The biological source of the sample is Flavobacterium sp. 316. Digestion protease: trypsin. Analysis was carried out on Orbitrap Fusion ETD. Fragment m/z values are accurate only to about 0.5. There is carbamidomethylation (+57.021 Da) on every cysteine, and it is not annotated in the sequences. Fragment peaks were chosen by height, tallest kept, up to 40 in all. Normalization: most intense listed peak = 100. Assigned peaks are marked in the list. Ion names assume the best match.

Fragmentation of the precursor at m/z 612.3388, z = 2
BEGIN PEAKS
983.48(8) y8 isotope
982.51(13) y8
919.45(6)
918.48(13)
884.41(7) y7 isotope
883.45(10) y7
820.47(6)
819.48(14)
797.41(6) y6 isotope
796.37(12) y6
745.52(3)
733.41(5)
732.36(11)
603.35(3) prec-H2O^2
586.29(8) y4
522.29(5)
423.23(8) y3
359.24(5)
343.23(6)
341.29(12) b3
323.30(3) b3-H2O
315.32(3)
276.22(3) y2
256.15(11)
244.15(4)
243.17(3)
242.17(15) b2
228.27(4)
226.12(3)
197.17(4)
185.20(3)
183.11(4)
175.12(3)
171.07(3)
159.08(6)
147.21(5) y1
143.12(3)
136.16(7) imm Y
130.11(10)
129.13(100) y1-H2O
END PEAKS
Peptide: IKVSPLYM[Oxidation]EK
Chance of being right: 99%
Not ruled out: -
Precursor mass error: -0.1 ppm
Share of listed intensity explained: 61%